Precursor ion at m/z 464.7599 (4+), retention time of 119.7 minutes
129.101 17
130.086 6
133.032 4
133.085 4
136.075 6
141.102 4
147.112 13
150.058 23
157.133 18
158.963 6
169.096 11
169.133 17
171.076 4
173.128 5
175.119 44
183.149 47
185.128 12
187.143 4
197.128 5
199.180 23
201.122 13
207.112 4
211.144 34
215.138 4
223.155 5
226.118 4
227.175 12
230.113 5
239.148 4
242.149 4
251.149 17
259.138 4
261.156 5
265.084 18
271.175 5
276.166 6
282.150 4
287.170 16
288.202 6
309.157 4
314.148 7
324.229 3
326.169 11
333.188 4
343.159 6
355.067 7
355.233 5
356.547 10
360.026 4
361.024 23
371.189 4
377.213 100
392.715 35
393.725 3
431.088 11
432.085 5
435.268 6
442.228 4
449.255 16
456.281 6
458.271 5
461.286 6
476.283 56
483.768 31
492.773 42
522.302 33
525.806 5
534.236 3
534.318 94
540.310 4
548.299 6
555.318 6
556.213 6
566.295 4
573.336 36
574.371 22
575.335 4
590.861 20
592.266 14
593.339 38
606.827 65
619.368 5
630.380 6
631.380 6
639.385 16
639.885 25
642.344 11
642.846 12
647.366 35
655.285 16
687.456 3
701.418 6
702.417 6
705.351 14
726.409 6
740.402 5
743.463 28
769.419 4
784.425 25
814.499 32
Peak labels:
y1: 175.12
y2-NH3: 259.14
y2: 276.17
y5^2: 287.17
y3: 377.21
b6^2: 392.72
b7^2: 449.26
y4-H2O: 458.27
y4: 476.28
b8-H2O^2: 483.77
b8^2: 492.77
b9-H2O^2: 540.31
b4: 548.30
y5-H2O: 555.32
y5: 573.34
b10^2: 606.83
a5: 619.37
b11^2: 642.34
b11^2 iso1: 642.85
b5: 647.37
b13^2: 740.40
b6: 784.43
Proposed peptide: RPFFVHLSIDAPVTTR - secure
Modified residues: none | Precursor mass error: +0.0 ppm | Bonds covered: 11 of 15 | Source protein: Deoxycytidylate deaminase (DCD1, P06773) | Protein positions: 66-81 | Protein's organism: Saccharomyces cerevisiae | Measured neutral mass: 1855.010 Da

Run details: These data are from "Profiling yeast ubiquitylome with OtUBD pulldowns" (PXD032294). Taxon: Saccharomyces cerevisiae. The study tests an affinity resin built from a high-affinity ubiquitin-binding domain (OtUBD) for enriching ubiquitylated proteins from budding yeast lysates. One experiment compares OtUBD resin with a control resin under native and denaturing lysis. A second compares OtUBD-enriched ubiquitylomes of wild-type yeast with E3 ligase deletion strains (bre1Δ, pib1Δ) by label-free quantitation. The peptides result from digestion with trypsin. The instrument used was Q Exactive.